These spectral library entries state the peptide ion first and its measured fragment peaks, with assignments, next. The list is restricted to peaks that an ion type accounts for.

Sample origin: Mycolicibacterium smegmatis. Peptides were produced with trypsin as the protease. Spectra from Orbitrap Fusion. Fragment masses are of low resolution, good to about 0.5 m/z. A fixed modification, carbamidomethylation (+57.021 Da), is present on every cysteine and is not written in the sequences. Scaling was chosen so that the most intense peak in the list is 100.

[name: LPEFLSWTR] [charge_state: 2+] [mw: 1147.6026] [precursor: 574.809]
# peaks
1036.6 / 10% (y8 13C); 1035.5 / 38% (y8); 939.4 / 23% (y7 13C)
938.4 / 71% (y7); 810.4 / 29% (y6 13C); 809.4 / 100% (y6)
663.3 / 7% (y5 13C); 662.5 / 48% (y5); 550.3 / 8% (y4 13C)
549.3 / 48% (y4); 531.3 / 17% (y4-H2O); 518.5 / 33% (y8 2+)
509.3 / 9% (y8-H2O 2+); 462.2 / 22% (y3); 459.2 / 9% (a4)
340.2 / 9% (b3); 211.2 / 13% (b2); 183.1 / 19% (a2)
175.1 / 19% (y1); 159.0 / 38% (Imm-W); 157.1 / 10% (y1-H2O)
120.2 / 11% (Imm-F)
//
Match probability: 99%

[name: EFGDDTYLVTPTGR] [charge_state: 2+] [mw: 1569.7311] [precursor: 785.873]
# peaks
1294.6 / 35% (y12); 1122.6 / 31% (y10); 1007.5 / 27% (y9)
907.6 / 28% (y8 13C); 906.6 / 67% (y8); 743.5 / 88% (y7)
647.3 / 53% (b6-H2O); 630.4 / 97% (y6); 531.3 / 99% (y5)
430.3 / 98% (y4); 306.2 / 27% (a3); 277.2 / 36% (b2)
259.1 / 51% (b2-H2O); 249.1 / 73% (a2); 175.1 / 100% (y1)
157.2 / 97% (y1-H2O); 136.1 / 66% (Imm-Y)
//
Match probability: 99%

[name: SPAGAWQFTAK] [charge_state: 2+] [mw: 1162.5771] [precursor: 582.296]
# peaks
980.5 / 16% (y9 13C); 979.5 / 74% (y9); 909.5 / 22% (y8 13C)
908.5 / 60% (y8); 851.5 / 17% (y7); 781.4 / 8% (y6 13C)
780.4 / 37% (y6); 762.5 / 7% (y6-H2O); 594.3 / 17% (y5)
577.3 / 16% (y5-NH3); 538.8 / 30% (y10 2+); 466.1 / 35% (y4)
455.2 / 7% (y8 2+); 390.8 / 8% (y6 2+); 356.2 / 8% (a5)
319.2 / 18% (y3); 256.1 / 22% (b3); 238.1 / 15% (b3-H2O)
218.2 / 10% (y2); 185.1 / 69% (b2); 159.1 / 24% (Imm-W)
157.1 / 100% (a2); 147.1 / 23% (y1); 129.2 / 28% (y1-H2O)
120.2 / 9% (Imm-F)
//
Match probability: 99%